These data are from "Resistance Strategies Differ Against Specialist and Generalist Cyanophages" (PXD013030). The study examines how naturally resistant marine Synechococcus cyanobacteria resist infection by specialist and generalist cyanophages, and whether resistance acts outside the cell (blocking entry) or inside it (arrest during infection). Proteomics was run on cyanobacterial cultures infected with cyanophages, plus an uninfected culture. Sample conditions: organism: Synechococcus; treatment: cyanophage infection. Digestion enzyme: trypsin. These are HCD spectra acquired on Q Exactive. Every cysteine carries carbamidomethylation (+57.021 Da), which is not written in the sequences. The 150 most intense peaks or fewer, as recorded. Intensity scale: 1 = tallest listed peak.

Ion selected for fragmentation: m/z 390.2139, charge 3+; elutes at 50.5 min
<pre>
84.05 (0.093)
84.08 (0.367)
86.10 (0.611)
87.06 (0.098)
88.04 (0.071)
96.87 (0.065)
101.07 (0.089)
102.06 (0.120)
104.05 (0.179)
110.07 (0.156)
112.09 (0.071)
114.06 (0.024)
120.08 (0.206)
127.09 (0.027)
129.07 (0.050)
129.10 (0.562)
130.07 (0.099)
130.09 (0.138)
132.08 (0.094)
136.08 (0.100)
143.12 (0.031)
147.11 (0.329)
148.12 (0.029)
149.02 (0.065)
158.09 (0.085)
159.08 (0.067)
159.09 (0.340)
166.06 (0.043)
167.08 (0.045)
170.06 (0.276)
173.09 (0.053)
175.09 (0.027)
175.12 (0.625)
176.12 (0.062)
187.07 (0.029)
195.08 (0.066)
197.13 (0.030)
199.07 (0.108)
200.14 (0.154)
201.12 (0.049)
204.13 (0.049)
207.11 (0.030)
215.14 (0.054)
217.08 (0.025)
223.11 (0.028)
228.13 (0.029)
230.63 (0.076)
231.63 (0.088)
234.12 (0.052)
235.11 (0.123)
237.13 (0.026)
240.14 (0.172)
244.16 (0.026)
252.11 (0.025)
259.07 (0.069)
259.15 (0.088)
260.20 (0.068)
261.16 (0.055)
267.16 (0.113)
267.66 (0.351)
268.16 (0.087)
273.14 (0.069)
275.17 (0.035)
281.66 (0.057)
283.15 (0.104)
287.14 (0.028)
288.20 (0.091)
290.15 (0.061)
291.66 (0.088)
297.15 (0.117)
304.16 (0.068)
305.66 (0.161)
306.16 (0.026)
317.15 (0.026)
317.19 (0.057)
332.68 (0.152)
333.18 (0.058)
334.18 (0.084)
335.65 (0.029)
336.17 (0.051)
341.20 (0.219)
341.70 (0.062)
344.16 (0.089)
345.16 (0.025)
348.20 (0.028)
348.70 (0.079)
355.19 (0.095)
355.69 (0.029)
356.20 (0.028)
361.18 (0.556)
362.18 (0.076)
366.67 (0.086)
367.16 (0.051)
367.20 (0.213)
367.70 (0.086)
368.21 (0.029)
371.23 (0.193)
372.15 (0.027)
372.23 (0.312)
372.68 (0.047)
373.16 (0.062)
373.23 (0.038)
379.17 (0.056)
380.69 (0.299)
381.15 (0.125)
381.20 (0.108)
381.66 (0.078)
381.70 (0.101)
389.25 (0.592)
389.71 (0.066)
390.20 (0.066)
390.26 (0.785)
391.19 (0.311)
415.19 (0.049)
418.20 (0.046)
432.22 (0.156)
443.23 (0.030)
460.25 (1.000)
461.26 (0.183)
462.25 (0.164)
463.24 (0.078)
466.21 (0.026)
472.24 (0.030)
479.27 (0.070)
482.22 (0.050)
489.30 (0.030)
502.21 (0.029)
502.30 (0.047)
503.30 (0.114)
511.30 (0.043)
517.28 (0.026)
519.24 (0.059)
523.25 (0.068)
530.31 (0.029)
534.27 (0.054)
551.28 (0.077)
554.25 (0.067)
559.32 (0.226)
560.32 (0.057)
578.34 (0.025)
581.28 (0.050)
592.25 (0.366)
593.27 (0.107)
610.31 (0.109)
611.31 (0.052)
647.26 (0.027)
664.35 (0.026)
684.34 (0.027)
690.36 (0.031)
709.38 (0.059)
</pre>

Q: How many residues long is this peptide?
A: 10 residues long.

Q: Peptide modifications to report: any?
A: No.

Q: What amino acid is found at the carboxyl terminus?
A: Arginine, symbol R.

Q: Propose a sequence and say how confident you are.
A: {"KVHNMVVGER": "high"}

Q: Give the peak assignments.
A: 460.25 y4, 175.12 y1, 361.18 y3, 84.08 K-NH3 immonium, 559.32 y5, 461.26 y4 isotope, 104.05 M immonium, 240.14 b4^2, 462.25 b4-NH3, 305.66 b5^2, 110.07 H immonium, 102.06 E immonium, 297.15 b5-NH3^2, 610.31 b5, 87.06 N immonium, 355.19 b6^2, 84.05 E-H2O immonium, 344.16 y3-NH3, 231.63 b4-NH3^2, 158.09 y1-NH3, 362.18 y3 isotope, 230.63 y4^2, 112.09 R-NH3 immonium, 479.27 b4, 304.16 y2, 176.12 y1 isotope, 709.38 b6, 611.31 b5 isotope, 482.22 internal VHNM, 690.36 y6, 443.23 y4-NH3, 355.69 b6^2 isotope, 287.14 y2-NH3, 306.16 b5^2 isotope, 345.16 y3-NH3 isotope

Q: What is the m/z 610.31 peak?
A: It is b5 at m/z 610.31: the first 5 residues (KVHNM), charge 1+.

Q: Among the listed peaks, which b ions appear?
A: b4, b5 and b6.